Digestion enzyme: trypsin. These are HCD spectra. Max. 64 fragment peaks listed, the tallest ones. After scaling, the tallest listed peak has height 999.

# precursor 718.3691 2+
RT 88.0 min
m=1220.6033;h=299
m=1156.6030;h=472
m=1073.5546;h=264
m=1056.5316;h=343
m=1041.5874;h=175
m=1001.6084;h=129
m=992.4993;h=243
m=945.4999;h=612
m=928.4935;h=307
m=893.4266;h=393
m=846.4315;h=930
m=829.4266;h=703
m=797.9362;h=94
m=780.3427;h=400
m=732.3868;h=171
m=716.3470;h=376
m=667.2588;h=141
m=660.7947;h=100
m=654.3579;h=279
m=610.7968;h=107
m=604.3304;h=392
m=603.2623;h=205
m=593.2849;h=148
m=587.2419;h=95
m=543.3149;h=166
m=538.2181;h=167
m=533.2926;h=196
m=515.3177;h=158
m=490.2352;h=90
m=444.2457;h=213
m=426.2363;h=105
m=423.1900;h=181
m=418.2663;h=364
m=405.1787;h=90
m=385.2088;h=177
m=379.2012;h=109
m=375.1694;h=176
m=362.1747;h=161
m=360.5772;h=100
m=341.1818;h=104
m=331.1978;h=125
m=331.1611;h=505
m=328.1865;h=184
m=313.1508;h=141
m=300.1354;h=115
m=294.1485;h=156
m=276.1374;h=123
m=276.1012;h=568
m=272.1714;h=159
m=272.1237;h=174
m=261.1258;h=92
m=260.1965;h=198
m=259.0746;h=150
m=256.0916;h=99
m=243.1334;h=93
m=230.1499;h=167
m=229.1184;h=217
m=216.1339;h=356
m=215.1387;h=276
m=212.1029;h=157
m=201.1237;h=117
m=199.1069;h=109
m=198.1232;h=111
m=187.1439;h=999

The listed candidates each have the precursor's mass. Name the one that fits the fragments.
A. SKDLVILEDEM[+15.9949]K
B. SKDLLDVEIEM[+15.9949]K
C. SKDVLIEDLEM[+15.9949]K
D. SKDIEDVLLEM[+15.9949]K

Selected: A, SKDLVILEDEM[+15.9949]K.

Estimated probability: 0.99
What each peak is: b2-H2O = 198.1232, b2-NH3 = 199.1069, b2 = 216.1339, y2-CH4SO = 230.1499, y2-H2O = 276.1374, y2 = 294.1485, b3-H2O = 313.1508, DLV internal = 328.1865, b3 = 331.1611, y3-H2O = 405.1787, y3 = 423.1900, b4-H2O = 426.2363, b4 = 444.2457, a5 = 515.3177, y4 = 538.2181, b5 = 543.3149, y5-CH4SO = 603.2623, y5 = 667.2588, y6-CH4SO = 716.3470, y6 = 780.3427, y7-CH4SO = 829.4266, y7 = 893.4266, y8-CH4SO = 928.4935, y8 = 992.4993, y9-CH4SO = 1041.5874, y10-CH4SO = 1156.6030, y10 = 1220.6033
Likely co-fragmented peptide: TLM[+15.9949]QVNQADSALK (2+, m/z 717.87): b2 = 215.1387, y2 = 260.1965, b3 = 362.1747, y4 = 418.2663, b4 = 490.2352, y5 = 533.2926, y6 = 604.3304, y7 = 732.3868, y8 = 846.4315, y9 = 945.4999, y10 = 1073.5546